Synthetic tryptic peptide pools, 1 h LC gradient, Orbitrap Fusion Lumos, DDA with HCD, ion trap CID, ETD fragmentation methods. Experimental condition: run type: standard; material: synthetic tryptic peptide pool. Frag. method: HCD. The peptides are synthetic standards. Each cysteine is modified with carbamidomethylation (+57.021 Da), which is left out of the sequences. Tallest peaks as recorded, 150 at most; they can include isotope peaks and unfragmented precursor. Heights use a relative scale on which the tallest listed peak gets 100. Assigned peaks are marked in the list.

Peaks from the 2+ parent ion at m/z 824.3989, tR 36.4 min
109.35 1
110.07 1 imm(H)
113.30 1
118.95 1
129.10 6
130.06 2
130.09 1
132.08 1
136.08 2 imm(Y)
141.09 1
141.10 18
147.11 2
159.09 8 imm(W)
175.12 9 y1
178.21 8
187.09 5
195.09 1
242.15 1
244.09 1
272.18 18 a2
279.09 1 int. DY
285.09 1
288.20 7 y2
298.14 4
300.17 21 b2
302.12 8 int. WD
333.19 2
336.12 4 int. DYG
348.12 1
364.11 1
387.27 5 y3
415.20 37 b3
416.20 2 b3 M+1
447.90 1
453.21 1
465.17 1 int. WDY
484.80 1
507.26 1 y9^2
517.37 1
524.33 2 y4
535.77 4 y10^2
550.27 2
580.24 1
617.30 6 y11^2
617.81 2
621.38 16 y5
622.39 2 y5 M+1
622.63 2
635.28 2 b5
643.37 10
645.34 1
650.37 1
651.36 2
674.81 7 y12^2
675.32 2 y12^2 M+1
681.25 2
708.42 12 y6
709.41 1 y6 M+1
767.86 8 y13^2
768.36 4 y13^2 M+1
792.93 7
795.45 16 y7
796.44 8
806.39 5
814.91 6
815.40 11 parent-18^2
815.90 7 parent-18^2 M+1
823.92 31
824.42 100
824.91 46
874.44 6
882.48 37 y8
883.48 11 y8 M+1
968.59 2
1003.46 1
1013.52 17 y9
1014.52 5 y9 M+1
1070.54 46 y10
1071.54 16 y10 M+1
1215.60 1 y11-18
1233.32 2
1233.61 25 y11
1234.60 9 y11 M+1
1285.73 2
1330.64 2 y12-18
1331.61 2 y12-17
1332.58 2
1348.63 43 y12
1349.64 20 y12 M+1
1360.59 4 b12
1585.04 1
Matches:
* LWDYGMSSSPHVLR (secure, 99%)
Mods: none
Molecular formula: C74H110N20O21S
Calculated monoisotopic mass: 1646.7875 Da
Mass error: -2.6 ppm
Share of listed intensity explained: 60%
Backbone bonds with an ion: 13 of 13
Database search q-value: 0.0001
Neutral mass: 1646.783 Da
Residues whose order the peaks leave open: none